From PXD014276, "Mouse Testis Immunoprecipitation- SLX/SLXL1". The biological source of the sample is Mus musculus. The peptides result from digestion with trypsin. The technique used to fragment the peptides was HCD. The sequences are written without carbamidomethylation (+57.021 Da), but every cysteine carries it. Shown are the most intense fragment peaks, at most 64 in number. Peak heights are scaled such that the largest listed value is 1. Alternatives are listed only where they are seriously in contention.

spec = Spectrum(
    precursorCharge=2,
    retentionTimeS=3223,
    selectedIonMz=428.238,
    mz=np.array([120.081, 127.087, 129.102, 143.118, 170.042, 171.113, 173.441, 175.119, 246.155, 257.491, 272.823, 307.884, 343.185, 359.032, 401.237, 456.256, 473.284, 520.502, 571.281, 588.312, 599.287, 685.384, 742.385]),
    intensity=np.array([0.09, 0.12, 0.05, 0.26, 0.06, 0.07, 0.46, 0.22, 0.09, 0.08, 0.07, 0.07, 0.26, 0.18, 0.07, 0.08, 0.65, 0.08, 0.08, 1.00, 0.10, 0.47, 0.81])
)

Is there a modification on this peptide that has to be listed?
No reportable modification.

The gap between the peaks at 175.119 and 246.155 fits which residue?
Taking the difference yields 71.036, in agreement with alanine (A), residue mass 71.037.

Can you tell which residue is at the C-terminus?
Arginine, i.e. R.

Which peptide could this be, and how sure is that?
1. LGPDNLAR, probability 99%

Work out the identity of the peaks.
{"a2": 143.118, "b2": 171.113, "y1": 175.119, "y2": 246.155, "y6²⁺": 343.185, "y4-NH3": 456.256, "y4": 473.284, "y5-NH3": 571.281, "y5": 588.312, "y7": 742.385}

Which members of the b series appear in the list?
b2.